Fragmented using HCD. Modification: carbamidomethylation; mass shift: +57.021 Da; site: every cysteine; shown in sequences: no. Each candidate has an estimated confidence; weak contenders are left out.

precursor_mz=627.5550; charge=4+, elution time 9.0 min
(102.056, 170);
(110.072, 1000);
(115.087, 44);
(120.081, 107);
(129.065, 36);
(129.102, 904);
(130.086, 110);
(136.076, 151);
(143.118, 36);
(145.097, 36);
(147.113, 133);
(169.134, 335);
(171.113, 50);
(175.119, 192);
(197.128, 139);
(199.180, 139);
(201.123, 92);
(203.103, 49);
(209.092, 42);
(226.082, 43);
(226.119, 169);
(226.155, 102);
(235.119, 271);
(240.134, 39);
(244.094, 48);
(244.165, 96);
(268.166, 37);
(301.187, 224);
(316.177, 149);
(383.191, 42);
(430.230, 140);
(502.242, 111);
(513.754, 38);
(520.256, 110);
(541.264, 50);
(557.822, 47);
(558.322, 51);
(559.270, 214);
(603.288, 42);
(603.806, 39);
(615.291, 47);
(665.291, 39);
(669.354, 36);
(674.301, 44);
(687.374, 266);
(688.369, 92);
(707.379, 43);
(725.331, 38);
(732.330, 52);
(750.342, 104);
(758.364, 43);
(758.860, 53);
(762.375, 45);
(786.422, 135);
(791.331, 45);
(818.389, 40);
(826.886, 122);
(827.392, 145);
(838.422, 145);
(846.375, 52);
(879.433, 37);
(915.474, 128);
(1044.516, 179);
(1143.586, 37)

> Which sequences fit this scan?
HPVADTENKENEVEEVKEEGPK [firm]

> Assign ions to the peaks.
m/z 102.056: Imm-E
m/z 110.072: Imm-H
m/z 129.102: y1-H2O
m/z 130.086: y1-NH3
m/z 143.118: internal-VA-CO
m/z 147.113: y1
m/z 169.134: internal-PV-CO
m/z 171.113: internal-VA
m/z 197.128: internal-PV
m/z 226.082: internal-EN-H2O
m/z 226.155: y2-H2O
m/z 235.119: b2
m/z 244.094: internal-EN
m/z 244.165: y2
m/z 268.166: internal-PVA
m/z 301.187: y3
m/z 316.177: b3-H2O
m/z 383.191: internal-PVAD
m/z 430.230: y4
m/z 502.242: b5-H2O
m/z 513.754: y9-H2O++
m/z 520.256: b5
m/z 541.264: y5-H2O
m/z 559.270: y5
m/z 603.288: b6-H2O
m/z 669.354: y6-H2O
m/z 674.301: b12-NH3++
m/z 687.374: y6
m/z 725.331: y19+++
m/z 732.330: b13++
m/z 750.342: b7
m/z 758.364: y13++
m/z 758.860: y13++ 13C
m/z 786.422: y7
m/z 846.375: b8-H2O
m/z 879.433: y15++
m/z 915.474: y8
m/z 1044.516: y9
m/z 1143.586: y10

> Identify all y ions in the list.
y1, y2, y3, y4, y5, y6, y7, y8, y9, y10, y13, y15 and y19.

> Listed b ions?
b2, b5, b7 and b13.

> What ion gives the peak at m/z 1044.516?
Peak at m/z 1044.516, assigned y9: the last 9 residues (EEVKEEGPK), charge 1+.

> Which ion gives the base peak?
The identity of the m/z 110.072 peak is Imm-H: the immonium ion of histidine.